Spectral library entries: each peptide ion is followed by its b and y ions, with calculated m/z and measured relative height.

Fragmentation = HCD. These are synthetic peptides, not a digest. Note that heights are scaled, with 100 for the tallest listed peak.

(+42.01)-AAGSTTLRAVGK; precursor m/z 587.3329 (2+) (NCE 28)
147.113,25.0 = y1+
185.092,40.0 = b2+
204.134,65.0 = y2+
242.114,42.0 = b3+
303.203,7.0 = y3+
329.146,16.0 = b4+
372.740,3.0 = y7++
374.240,7.0 = y4+
400.717,9.0 = b8++
423.264,15.0 = y8++
430.193,2.0 = b5+
436.235,3.0 = b9++
466.780,22.0 = y9++
495.291,56.0 = y10++
530.341,13.0 = y5+
530.809,100.0 = y11++
643.425,19.0 = y6+
744.473,35.0 = y7+
800.426,9.0 = b8+
845.520,39.0 = y8+
871.463,17.0 = b9+
932.552,25.0 = y9+
970.532,44.0 = b10+
989.574,32.0 = y10+
1027.553,15.0 = b11+
1060.611,10.0 = y11+

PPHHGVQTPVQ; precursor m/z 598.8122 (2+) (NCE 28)
147.076,100.0 = y1+
246.145,9.0 = y2+
343.198,75.0 = y3+
427.717,21.0 = b8++
444.245,12.0 = y4+
469.231,8.0 = b4+
476.243,25.0 = b9++
525.778,42.0 = b10++
550.286,6.0 = y10++
625.320,11.0 = b6+
753.379,23.0 = b7+
854.427,48.0 = b8+
1050.548,37.0 = b10+

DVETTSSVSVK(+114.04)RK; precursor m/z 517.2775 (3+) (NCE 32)
147.113,1.0 = y1+
215.103,25.0 = b2+
303.214,3.0 = y2+
344.145,4.0 = b3+
366.230,2.0 = y5++
415.764,3.0 = y6++
459.280,8.0 = y7++
502.796,21.0 = y8++
545.352,7.0 = y3+
553.320,32.0 = y9++
603.844,48.0 = y10++
644.420,5.0 = y4+
668.365,100.0 = y11++
731.452,26.0 = y5+
830.521,10.0 = y6+
917.553,10.0 = y7+
1004.585,11.0 = y8+
1105.632,6.0 = y9+

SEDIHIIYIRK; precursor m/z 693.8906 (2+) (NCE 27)
147.113,42.0 = y1+
217.082,46.0 = b2+
303.214,14.0 = y2+
332.109,54.0 = b3+
416.298,8.0 = y3+
445.193,9.0 = b4+
471.798,72.0 = y7++
528.340,30.0 = y8++
579.361,41.0 = y4+
582.252,67.0 = b5+
585.853,59.0 = y9++
620.838,45.0 = b10++
692.445,100.0 = y5+
695.336,60.0 = b6+
805.529,70.0 = y6+
808.420,24.0 = b7+
942.588,66.0 = y7+
1170.699,25.0 = y9+
1240.668,10.0 = b10+

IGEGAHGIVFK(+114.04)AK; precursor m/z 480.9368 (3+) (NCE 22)
171.113,5.0 = b2+
300.155,1.0 = b3+
368.193,2.0 = b8++
460.288,2.0 = y3+
507.298,1.0 = y8++
571.327,7.0 = y10++
607.356,4.0 = y4+
622.294,2.0 = b7+
635.849,20.0 = y11++
664.359,100.0 = y12++
706.425,4.0 = y5+
735.378,2.0 = b8+
834.447,1.0 = b9+
876.530,2.0 = y7+

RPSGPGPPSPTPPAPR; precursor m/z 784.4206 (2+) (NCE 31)
175.119,47.2 = y1+
254.161,30.6 = b2+
272.172,38.9 = y2+
341.193,5.6 = b3+
398.215,11.1 = b4+
417.217,5.6 = b9++
508.780,8.3 = y10++
516.267,8.3 = b11++
537.314,61.1 = y5+
552.289,22.2 = b6+
564.793,11.1 = b12++
585.817,8.3 = y12++
613.320,13.9 = b13++
648.838,8.3 = b14++
649.342,11.1 = b7+
706.370,30.6 = y15++
833.426,25.0 = b9+
1016.552,33.3 = y10+
1031.527,100.0 = b11+
1073.574,8.3 = y11+
1170.627,16.7 = y12+
1227.648,13.9 = y13+
1296.670,66.7 = b14+
1314.680,33.3 = y14+
1393.722,8.3 = b15+
1411.733,83.3 = y15+

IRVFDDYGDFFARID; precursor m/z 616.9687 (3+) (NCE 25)
134.045,8.0 = y1+
247.129,9.0 = y2+
270.192,3.0 = b2+
311.171,13.0 = y5++
369.261,2.0 = b3+
373.695,5.0 = b6++
384.706,19.0 = y6++
403.230,14.0 = y3+
442.219,2.0 = y7++
455.227,7.0 = b7++
474.267,80.0 = y4+
483.738,5.0 = b8++
516.329,10.0 = b4+
541.251,27.0 = b9++
552.261,6.0 = y9++
614.785,6.0 = b10++
621.336,100.0 = y5+
631.356,8.0 = b5+
688.320,2.0 = b11++
746.383,60.0 = b6+
768.404,35.0 = y6+
801.889,18.0 = b13++
858.431,5.0 = b14++
883.431,17.0 = y7+
909.446,16.0 = b7+
940.452,24.0 = y8+
966.468,13.0 = b8+
1081.495,49.0 = b9+
1103.516,2.0 = y9+
1228.563,13.0 = b10+